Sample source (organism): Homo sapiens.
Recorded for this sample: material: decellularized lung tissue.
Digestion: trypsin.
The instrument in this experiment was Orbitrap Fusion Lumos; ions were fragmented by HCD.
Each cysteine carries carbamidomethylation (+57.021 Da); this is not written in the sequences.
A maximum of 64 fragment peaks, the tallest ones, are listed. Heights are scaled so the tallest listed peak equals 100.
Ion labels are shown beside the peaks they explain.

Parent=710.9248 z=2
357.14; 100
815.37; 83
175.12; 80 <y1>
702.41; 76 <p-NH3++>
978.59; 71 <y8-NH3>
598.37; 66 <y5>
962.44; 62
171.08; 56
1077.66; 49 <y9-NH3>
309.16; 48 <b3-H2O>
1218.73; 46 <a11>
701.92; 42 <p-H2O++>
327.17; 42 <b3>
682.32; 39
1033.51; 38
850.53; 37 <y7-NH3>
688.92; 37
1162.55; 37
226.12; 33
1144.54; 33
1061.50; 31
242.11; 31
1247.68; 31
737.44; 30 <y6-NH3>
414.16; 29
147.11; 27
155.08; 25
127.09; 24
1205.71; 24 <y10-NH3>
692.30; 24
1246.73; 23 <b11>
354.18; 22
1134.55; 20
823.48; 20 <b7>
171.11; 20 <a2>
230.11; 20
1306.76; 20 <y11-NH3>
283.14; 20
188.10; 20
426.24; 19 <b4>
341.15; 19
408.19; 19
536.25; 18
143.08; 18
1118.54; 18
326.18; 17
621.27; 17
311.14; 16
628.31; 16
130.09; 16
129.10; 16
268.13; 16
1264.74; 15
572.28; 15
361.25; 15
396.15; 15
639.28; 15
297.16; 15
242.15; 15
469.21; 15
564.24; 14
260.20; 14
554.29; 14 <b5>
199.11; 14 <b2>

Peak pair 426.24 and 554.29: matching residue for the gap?
They sit 128.05 apart, and that matches glutamine (Q) (residue mass 128.06).

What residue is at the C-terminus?
It is arginine (R).

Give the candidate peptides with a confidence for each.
{"PTQVQLRPVQVR": "99%"}

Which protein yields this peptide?
Platelet-derived growth factor subunit B (PDGFB, P01127), residues 143 to 154.

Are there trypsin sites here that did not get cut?
None.

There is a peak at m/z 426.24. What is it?
The identity of the m/z 426.24 peak is b4: the first 4 residues (PTQV), charge 1+.